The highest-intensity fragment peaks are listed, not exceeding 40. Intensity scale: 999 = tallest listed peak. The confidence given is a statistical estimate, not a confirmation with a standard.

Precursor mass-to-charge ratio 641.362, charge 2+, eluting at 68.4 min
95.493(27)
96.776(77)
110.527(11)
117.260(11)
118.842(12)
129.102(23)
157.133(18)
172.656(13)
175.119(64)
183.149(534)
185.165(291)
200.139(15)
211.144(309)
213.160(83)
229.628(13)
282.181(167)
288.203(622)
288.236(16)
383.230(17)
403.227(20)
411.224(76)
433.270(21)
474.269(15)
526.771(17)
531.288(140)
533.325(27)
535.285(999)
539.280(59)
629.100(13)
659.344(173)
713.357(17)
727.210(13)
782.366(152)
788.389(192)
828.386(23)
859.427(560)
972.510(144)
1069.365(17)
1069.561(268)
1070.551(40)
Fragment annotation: y(1) at 175.119, y(2) at 288.203, y(3) at 403.227, y(4) at 474.269, y(5) at 531.288, y(6) at 659.344, y(7) at 788.389, y(8) at 859.427, y(9) at 972.510, y(10) at 1069.561, y(10)²⁺ at 535.285, b(2) at 213.160, y(10)-NH3²⁺ at 526.771, a(2) at 185.165, internal-PL-CO at 183.149, internal-PL at 211.144, internal-PLA at 282.181, internal-PLAE at 411.224, internal-PLAEQ at 539.280
Peptide candidates: {"LVPLAEQGADLR": 0.99}
Mods: none | Chemical formula: C56H96N16O18 | Theoretical neutral mass: 1280.7089 Da | Bonds covered: 10 of 11 | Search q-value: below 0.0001 | From protein: Anti-sigma-B factor antagonist (rsbV, P17903) | Residues: 34-45 | Taxon: Bacillus subtilis | Measured neutral mass: 1280.709 Da

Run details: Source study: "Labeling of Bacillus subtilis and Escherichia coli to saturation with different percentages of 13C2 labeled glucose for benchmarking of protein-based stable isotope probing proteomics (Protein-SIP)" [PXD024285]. The study covers Escherichia coli and Bacillus subtilis subsp. subtilis 6051-HGW. Experimental condition: strain: ATCC 6051; material: cells; medium: Bacillus minimal medium with glucose; treatment: glucose-2-13C labeling; dose: 0% 13C2 glucose (natural abundance). The protease here was trypsin. Which instrument and fragmentation? Q Exactive Plus and HCD.